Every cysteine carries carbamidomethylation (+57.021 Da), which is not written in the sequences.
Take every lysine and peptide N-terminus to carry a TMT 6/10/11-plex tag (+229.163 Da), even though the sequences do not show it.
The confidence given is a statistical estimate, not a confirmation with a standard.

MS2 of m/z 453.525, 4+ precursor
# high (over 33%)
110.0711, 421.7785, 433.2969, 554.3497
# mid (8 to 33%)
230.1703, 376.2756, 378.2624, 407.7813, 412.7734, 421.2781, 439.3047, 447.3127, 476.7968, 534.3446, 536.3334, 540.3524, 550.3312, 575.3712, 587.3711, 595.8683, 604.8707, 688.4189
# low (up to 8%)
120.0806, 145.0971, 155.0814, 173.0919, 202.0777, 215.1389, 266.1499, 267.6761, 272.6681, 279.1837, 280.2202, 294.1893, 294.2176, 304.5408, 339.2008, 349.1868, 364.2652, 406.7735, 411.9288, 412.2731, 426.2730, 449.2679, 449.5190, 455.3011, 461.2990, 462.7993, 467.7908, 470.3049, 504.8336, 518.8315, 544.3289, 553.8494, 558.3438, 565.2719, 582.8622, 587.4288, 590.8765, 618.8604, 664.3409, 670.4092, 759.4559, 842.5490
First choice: KTYTFHQAK
Conf.: 99%
Alternatives: -
Modified residues: only the fixed ones; Monoisotopic mass: 1810.0710 Da; Matched intensity: 28%; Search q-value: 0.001; Protein: Propionyl-CoA synthetase (prpE, A0A411DN80); Position in protein: 83-91; Precursor neutral mass: 1810.071 Da; Order not shown by the fragments: T2-Y3
Assigned peaks: 110.0711 is H immonium; 120.0806 is F immonium; 230.1703 is cleaved tag; 294.2176 is b1++; 376.2756 is y1; 426.2730 is b3++; 447.3127 is y2; 449.2679 is precursor-NH3++++; 449.5190 is precursor-NH3++++ isotope; 467.7908 is b4-H2O++; 476.7968 is b4++; 550.3312 is b5++; 558.3438 is y3-NH3; 575.3712 is y3; 587.4288 is b1; 618.8604 is b6++

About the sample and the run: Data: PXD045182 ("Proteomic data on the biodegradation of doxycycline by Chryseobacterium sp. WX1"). The material is from Chryseobacterium sp. P567. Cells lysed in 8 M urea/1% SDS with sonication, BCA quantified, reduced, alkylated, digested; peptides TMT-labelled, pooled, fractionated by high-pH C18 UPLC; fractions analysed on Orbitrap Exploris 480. Recorded for this sample: strain: WX1; material: cells; time: 24 h; medium: doxycycline degradation medium. Protease for the digest: trypsin. Instrument: Orbitrap Exploris 480 (fragmentation by HCD).